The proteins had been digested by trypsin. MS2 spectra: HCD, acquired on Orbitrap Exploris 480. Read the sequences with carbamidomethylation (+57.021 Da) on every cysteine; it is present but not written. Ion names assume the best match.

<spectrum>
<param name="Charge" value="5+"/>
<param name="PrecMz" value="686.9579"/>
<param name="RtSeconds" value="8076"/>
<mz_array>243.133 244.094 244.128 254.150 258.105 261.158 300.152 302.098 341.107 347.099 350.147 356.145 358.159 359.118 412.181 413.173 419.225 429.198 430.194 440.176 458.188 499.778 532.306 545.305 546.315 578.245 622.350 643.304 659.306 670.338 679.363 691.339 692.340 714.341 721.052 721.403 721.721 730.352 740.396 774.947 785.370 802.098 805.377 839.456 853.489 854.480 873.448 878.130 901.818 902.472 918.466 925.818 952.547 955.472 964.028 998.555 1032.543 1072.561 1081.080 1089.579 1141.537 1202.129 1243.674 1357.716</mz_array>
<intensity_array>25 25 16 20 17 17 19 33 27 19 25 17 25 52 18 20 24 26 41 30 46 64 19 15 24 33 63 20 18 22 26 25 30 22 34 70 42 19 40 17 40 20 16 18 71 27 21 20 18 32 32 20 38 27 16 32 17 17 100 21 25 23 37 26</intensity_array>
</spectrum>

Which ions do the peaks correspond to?
243.133 [internal-IE] | 244.094 [internal-GEG] | 244.128 [y3-NH3+] | 258.105 [internal-AAD] | 261.158 [y3+] | 300.152 [internal-ADI] | 302.098 [b3+] | 341.107 [b4-H2O+] | 350.147 [internal-PHD] | 358.159 [internal-DIE] | 359.118 [b4+] | 419.225 [y5+] | 429.198 [internal-ADIE] | 430.194 [a5+] | 440.176 [b5-H2O+] | 458.188 [b5+] | 532.306 [y6+] | 545.305 [y11++] | 622.350 [y13++] | 679.363 [y14++] | 691.339 [internal-PHDVEI] | 721.052 [y21+++] | 740.396 [y8+] | 839.456 [y24+++] | 853.489 [y9+] | 952.547 [y10+] | 964.028 [y19++] | 1032.543 [y20++] | 1072.561 [y21-NH3++] | 1081.080 [y21++] | 1202.129 [y23++] | 1243.674 [y13+] | 1357.716 [y14+]

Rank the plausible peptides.
DGEGVVTAADIELPHDVEIINPGHVIAHLSAGGK
How sure: firm, 99%
Runners-up: nothing close

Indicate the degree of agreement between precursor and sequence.
Calculation gives m/z 686.9578, hence an error of +0.1 ppm.